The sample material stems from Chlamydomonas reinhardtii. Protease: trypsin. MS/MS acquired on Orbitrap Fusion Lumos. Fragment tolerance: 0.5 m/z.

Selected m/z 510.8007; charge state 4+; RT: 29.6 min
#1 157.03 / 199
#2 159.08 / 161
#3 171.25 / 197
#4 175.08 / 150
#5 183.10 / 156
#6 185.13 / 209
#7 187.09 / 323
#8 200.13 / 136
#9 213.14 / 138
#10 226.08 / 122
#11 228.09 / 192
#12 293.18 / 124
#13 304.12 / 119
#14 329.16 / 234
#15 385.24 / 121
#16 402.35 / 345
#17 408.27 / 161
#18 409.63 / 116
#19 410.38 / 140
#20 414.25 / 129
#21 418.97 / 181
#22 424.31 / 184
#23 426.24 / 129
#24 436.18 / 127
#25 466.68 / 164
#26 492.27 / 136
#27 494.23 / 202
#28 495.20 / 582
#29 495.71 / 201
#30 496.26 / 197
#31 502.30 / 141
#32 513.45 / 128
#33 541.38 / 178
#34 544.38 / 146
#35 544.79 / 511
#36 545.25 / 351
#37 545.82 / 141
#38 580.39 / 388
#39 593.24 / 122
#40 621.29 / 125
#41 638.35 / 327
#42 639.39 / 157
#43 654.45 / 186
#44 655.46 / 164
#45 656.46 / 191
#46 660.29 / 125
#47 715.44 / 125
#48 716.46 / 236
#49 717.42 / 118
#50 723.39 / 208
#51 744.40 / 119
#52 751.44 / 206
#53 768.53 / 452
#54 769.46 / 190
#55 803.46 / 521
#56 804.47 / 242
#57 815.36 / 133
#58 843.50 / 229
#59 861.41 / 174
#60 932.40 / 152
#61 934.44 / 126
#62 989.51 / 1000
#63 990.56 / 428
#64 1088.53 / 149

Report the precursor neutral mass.
2039.174 Da, from (m/z − 1.00728) × 4.

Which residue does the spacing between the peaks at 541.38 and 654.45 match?
The separation is 113.07, consistent with leucine or isoleucine (L/I) at residue mass 113.08.

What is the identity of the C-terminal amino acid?
The residue is lysine (K).

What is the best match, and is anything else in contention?
ISKLVLNIAVGESGDRLQK
Match confidence: near certain

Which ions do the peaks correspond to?
544.38,y4
716.46,y6
803.46,y7
402.35,y7++
932.40,y8
989.51,y9
495.20,y9++
1088.53,y10
544.79,y10++
580.39,y11++
329.16,b3
541.38,b5
654.45,b6
768.53,b7
183.10,b2-H2O
424.31,b4-H2O
513.45,a5
717.42,y6 iso1
769.46,b7 iso1
804.47,y7 iso1
990.56,y9 iso1

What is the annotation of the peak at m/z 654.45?
Peak at m/z 654.45, assigned b6: the first 6 residues (ISKLVL), charge 1+.

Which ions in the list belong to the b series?
b3, b5, b6 and b7.

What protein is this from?
Uncharacterized protein (CHLRE_01g027000v5, A8HQ81), residues 14 to 32.